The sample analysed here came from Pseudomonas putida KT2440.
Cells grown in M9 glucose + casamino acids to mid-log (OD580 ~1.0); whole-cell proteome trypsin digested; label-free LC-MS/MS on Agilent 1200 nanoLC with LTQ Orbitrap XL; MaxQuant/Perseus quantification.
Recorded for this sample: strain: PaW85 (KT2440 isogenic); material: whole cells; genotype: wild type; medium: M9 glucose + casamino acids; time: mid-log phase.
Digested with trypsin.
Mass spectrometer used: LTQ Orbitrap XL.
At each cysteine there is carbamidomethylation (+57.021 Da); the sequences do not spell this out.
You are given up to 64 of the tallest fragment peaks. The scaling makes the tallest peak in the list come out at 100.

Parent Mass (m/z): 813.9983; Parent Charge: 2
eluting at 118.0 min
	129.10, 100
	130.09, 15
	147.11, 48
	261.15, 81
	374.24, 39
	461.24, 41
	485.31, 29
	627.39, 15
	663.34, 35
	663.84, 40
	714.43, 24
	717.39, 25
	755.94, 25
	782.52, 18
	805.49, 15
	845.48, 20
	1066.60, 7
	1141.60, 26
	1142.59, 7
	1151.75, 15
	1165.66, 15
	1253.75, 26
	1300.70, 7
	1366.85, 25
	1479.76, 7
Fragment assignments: 129.10 is y1-H2O; 130.09 is y1-NH3; 147.11 is y1; 261.15 is y2; 374.24 is y3; 627.39 is b12²⁺; 714.43 is y13²⁺; 717.39 is b7; 782.52 is y7; 805.49 is precursor-NH3²⁺; 845.48 is b8; 1151.75 is y11; 1253.75 is b12; 1366.85 is b13
Sequence: KAFEAGLKPIVVINK - near certain
Mods: none
Theoretical neutral mass: 1625.9869 Da
Mass error: -3.0 ppm
Bonds covered: 7 of 14
Source protein: Large ribosomal subunit assembly factor BipA (typA, Q88CY5)
Taxon: Pseudomonas putida
Precursor neutral mass: 1625.982 Da